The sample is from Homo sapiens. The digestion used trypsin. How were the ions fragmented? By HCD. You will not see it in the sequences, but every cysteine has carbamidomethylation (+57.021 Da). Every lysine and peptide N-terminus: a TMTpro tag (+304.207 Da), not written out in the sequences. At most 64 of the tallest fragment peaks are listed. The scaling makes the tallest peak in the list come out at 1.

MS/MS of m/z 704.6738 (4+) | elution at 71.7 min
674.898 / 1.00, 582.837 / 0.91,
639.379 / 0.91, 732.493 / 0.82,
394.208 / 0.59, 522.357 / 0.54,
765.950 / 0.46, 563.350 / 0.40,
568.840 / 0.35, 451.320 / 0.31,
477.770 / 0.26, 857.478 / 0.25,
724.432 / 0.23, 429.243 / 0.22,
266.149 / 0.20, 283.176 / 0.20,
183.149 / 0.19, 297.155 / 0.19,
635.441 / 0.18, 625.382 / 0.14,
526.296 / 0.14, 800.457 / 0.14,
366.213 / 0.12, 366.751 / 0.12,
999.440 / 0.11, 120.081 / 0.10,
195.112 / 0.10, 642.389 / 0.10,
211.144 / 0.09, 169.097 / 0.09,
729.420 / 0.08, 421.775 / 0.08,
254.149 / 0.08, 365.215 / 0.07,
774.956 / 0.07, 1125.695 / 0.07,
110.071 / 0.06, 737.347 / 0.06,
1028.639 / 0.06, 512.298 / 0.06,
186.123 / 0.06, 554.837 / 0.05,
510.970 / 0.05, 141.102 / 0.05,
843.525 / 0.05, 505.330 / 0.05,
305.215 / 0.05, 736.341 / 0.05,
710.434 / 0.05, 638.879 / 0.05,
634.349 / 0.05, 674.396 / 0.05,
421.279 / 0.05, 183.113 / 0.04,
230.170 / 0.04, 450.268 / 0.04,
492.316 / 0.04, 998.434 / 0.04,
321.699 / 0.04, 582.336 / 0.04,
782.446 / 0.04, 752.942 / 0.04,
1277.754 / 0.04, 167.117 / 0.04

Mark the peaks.
- y1, 451.320
- y2, 522.357
- y3, 635.441
- y4, 732.493
- y4²⁺, 366.751
- y7, 1028.639
- y8, 1125.695
- y8²⁺, 563.350
- b2, 505.330
- b3, 642.389
- b3²⁺, 321.699
- b4, 729.420
- b4²⁺, 365.215
- b5, 800.457
- b6, 857.478
- b6²⁺, 429.243
- b7²⁺, 477.770
- b8²⁺, 526.296
- b9²⁺, 582.837
- b10, 1277.754
- b10²⁺, 639.379
- b11²⁺, 674.898
- b12²⁺, 724.432
- b13²⁺, 774.956
- y5-NH3, 843.525
- y8-NH3²⁺, 554.837
- b5-H2O, 782.446
- b13-H2O²⁺, 765.950
- internal-AP-CO, 141.102
- internal-PP-CO, 167.117
- internal-AP, 169.097
- internal-PL-CO, 183.149
- internal-PP, 195.112
- internal-PL, 211.144
- internal-APP, 266.149
- internal-PAQ, 297.155
- internal-PPAQ, 394.208
- internal-PPLL, 421.279
- internal-PPLLA, 492.316
- imm(H), 110.071
- intact tag, 305.215

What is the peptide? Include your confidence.
SLHSAGPPLLAVTAAPPAQPLAK, 0.99

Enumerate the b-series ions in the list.
b2, b3, b4, b5, b6, b7, b8, b9, b10, b11, b12 and b13.

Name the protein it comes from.
Bromodomain-containing protein 2 (BRD2, P25440), residues 253 to 275.

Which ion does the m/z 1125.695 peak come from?
The signal at m/z 1125.695 corresponds to y8, namely the last 8 residues (PPAQPLAK), charge 1+.

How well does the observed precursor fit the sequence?
Since the calculated m/z is 704.6727, the error works out to +1.6 ppm.